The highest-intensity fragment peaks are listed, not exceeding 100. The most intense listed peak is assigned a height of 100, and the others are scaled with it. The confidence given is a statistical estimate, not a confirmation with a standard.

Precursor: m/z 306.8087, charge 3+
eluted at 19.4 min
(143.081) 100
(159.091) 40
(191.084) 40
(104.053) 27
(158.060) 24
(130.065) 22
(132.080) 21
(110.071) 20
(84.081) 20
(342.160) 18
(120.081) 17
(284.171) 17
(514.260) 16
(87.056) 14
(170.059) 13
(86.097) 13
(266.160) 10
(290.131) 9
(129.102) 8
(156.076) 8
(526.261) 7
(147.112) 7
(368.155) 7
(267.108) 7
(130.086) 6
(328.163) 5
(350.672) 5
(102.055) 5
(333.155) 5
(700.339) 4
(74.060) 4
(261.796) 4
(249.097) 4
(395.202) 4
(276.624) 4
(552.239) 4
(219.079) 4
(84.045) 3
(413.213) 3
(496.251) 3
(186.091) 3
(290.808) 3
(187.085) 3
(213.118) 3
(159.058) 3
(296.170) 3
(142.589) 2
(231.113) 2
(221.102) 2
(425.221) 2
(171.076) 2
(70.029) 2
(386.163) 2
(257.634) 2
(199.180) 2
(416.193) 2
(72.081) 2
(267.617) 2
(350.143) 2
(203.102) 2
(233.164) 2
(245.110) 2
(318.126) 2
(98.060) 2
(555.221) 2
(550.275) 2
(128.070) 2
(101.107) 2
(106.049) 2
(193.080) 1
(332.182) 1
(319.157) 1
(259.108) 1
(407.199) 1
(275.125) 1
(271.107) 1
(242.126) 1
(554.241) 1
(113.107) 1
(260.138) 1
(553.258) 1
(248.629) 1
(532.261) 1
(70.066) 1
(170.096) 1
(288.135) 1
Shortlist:
- SMWTEHK, 0.99
Calculated mass: 917.4065 Da
Precursor neutral mass: 917.404 Da
Order not shown by the fragments: none
Fragment ions: 74.060 [y1++] | 84.045 [Imm-E-H2O] | 84.081 [Imm-K-NH3] | 101.107 [Imm-K] | 102.055 [Imm-E] | 104.053 [Imm-M] | 110.071 [Imm-H] | 129.102 [y1-H2O] | 130.086 [y1-NH3] | 142.589 [y2++] | 147.112 [y1] | 159.091 [Imm-W] | 191.084 [a2] | 219.079 [b2] | 248.629 [y4-H2O++] | 257.634 [y4++] | 266.160 [y2-H2O] | 284.171 [y2] | 342.160 [y5-NH3++] | 350.143 [int TEH-H2O] | 350.672 [y5++] | 368.155 [int TEH] | 395.202 [y3-H2O] | 413.213 [y3] | 416.193 [y6++] | 496.251 [y4-H2O] | 514.260 [y4] | 700.339 [y5]

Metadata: The sample comes from Homo sapiens. Experimental condition: strain: K562; treatment: none (nuclear proteome); extract: nuclear extract, FASP digest; method: label-free, SAX fractionation; fraction: SAX pH 8. The digestion used trypsin. Fragmented using HCD.